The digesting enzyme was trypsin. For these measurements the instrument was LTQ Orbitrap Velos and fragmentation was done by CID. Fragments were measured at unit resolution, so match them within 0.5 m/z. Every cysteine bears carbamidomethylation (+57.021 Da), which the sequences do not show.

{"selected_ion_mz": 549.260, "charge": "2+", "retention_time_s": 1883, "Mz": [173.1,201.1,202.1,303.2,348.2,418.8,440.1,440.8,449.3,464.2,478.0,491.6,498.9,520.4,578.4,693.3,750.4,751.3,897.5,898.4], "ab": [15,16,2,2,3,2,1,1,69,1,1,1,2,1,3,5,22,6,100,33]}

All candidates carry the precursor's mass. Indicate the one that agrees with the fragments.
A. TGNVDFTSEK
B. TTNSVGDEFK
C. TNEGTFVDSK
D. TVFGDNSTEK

D, namely TVFGDNSTEK. Compare the matched b and y ions: 2 for A, 2 for B, 1 for C and 10 for D.

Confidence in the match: very strong, 99%
Ions assigned:
m/z 173.1: a2
m/z 201.1: b2
m/z 348.2: b3
m/z 449.3: y8++
m/z 464.2: y4
m/z 578.4: y5
m/z 750.4: y7
m/z 751.3: y7 isotope
m/z 897.5: y8
m/z 898.4: y8 isotope